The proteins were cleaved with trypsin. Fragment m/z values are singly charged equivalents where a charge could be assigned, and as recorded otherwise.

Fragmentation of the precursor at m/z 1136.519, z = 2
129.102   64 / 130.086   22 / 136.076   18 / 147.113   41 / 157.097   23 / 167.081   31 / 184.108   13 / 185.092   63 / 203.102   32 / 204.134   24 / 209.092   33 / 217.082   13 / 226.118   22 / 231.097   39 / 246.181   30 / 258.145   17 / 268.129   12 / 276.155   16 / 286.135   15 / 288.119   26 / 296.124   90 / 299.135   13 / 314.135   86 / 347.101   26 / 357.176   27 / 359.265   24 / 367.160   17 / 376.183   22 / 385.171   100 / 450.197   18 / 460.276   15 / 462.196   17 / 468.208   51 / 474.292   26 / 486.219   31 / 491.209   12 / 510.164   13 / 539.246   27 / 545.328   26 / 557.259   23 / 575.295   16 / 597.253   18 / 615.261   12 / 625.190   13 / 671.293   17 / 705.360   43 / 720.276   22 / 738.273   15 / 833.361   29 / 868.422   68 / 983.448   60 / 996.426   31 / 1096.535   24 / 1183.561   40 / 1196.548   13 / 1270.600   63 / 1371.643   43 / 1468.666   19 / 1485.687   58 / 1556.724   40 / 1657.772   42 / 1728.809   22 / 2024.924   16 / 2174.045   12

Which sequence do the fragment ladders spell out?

Precursor (2+) at m/z 1136.519: neutral mass 2271.023 Da.

We read the y series from the C-terminus, starting from water plus a proton (19.018):
y1 147.113: +128.095 = K
y2 246.181: +99.068 = V
y3 359.265: +113.084 = L/I
y4 474.292: +115.027 = D
y5 545.328: +71.036 = A
y6 705.360: +160.032 = C(+57.02)
y7 868.422: +163.062 = Y
y8 983.448: +115.026 = D
y9 1096.535: +113.087 = L/I
y10 1183.561: +87.026 = S
y11 1270.600: +87.039 = S
y12 1371.643: +101.043 = T
y13 1485.687: +114.044 = N
y14 1556.724: +71.037 = A
y15 1657.772: +101.048 = T
y16 1728.809: +71.037 = A
What remains between the final y ion and the whole peptide (MH+)? 543.22 = residues not identified by this step

Here is the b series, read from the N-terminus and starting from a proton (1.007):
b2 231.097: +230.090 = maybe E + T, or M + V; order not shown
b 615.261: +384.164 = residues not identified by this step

Joining the ladders at b 231.097 and y 1728.809: 313.13 = residues not identified by this step

Partial sequence: [gap 230.090][gap 313.13]ATANTSSLDYC(+57.02)ADLVK. L is written for L/I.

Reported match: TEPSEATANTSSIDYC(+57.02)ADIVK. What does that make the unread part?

230.090 = TE (calculated 230.090)
313.13 = PSE (calculated 313.127)
Total: 2271.021 Da calculated, 2271.023 Da from the precursor.

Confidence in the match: 0.99
Fragment ions: [(147.113, "y1"), (246.181, "y2"), (359.265, "y3"), (474.292, "y4"), (545.328, "y5"), (705.360, "y6"), (868.422, "y7"), (983.448, "y8"), (1096.535, "y9"), (1183.561, "y10"), (1270.600, "y11"), (1371.643, "y12"), (1485.687, "y13"), (1556.724, "y14"), (1657.772, "y15"), (1728.809, "y16"), (231.097, "b2"), (615.261, "b6"), (129.102, "y1-18"), (130.086, "y1-17"), (1468.666, "y13-17"), (2024.924, "y19-17"), (597.253, "b6-18"), (203.102, "a2"), (157.097, "internal-PS-28"), (167.081, "internal-PS-18"), (185.092, "internal-PS"), (217.082, "internal-SE"), (288.119, "internal-SEA"), (296.124, "internal-EPS-18"), (314.135, "internal-EPS"), (347.101, "internal-C(+57.02)AD"), (385.171, "internal-PSEA"), (486.219, "internal-PSEAT"), (510.164, "internal-DYC(+57.02)A"), (557.259, "internal-PSEATA"), (136.076, "imm(Y)")]